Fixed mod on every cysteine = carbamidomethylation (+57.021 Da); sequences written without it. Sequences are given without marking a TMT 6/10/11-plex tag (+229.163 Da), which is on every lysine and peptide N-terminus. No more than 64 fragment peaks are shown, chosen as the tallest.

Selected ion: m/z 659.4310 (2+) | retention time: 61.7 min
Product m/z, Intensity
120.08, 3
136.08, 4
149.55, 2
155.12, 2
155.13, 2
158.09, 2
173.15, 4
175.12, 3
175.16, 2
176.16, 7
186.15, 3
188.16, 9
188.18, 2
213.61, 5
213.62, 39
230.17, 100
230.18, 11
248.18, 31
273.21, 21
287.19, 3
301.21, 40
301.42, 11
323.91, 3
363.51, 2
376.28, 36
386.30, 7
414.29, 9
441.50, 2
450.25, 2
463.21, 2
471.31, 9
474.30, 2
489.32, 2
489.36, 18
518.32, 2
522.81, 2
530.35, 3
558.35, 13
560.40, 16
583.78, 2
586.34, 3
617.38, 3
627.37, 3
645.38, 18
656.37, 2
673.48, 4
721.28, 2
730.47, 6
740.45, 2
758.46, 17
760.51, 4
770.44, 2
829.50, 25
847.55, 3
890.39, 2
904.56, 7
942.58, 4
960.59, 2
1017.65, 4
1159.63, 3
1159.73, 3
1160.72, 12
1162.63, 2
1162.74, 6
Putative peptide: ALGSSLALK
ID confidence: almost certain, 99%
Modified residues: only the fixed ones
Formula: C54[13C]8H110N12[15N]2O16
Precursor mass error: +3.1 ppm
Intensity explained: 64%
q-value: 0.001
Source protein: Synaptic vesicle glycoprotein 2A (Sv2a, Q9JIS5)
Residues: 724-732
Protein's organism: Mus musculus
Peaks accounted for: {"230.17": "intact tag", "273.21": "a1", "301.21": "b1", "376.28": "y1", "386.30": "a2", "414.29": "b2", "471.31": "b3", "489.36": "y2", "530.35": "a4", "558.35": "b4", "560.40": "y3", "617.38": "a5", "627.37": "b5-H2O", "645.38": "b5", "673.48": "y4", "730.47": "a6", "740.45": "b6-H2O", "758.46": "b6", "760.51": "y5", "829.50": "b7", "847.55": "y6", "904.56": "y7", "942.58": "b8", "1017.65": "y8"}

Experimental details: Species sampled: Mus musculus. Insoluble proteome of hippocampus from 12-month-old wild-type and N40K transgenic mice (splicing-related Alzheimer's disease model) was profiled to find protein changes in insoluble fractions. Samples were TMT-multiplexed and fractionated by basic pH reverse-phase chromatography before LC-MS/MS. Conditions of this sample: run type: fraction series; material: hippocampus; time: 12 months of age; extract: RIPA-insoluble fraction (8 M urea, 2% SDS); tmt mix: wild type and N40K transgenic; fraction: 30. Protease used: trypsin. The instrument was Q Exactive HF, and the fragmentation method was HCD.